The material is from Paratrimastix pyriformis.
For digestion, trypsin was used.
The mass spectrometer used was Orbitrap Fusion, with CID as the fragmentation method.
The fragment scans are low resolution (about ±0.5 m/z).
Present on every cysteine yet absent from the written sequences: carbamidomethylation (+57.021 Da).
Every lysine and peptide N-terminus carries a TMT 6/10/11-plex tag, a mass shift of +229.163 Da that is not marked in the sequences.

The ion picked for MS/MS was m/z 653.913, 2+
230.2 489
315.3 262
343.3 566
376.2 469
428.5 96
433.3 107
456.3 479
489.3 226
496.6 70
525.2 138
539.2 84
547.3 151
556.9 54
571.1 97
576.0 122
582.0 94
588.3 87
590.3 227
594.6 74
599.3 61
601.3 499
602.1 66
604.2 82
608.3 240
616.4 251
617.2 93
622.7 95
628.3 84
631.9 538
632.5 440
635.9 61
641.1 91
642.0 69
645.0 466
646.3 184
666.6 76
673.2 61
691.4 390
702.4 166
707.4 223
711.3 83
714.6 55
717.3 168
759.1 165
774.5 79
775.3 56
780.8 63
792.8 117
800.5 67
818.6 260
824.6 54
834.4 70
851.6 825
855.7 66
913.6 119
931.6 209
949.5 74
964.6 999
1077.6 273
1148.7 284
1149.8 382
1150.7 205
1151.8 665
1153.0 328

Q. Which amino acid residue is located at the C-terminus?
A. Lysine, K.

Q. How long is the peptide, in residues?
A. Residue count: 7.

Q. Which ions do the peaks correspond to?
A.
- y_1 +K, 376.2
- y_2 +I, 489.3
- y_5 +M(+15.99)QS, 851.6
- y_6 +L, 964.6
- b_1 +L, 343.3
- b_2 +L, 456.3
- b_5 +M(+15.99)QS, 818.6
- b_6 +I, 931.6
- y_5-NH3, 834.4
- b_4-NH3, 714.6
- b_5-H2O, 800.5
- b_6-H2O, 913.6
- a_1, 315.3
- a_2, 428.5
- p-H2O 2+, 645.0

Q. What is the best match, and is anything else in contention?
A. LLM(+15.99)QSIK (prob. 95%)

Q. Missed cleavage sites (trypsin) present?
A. No missed cleavages.

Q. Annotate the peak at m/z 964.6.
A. The signal at m/z 964.6 corresponds to y_6, namely the last 6 residues (LMQSIK), charge 1+.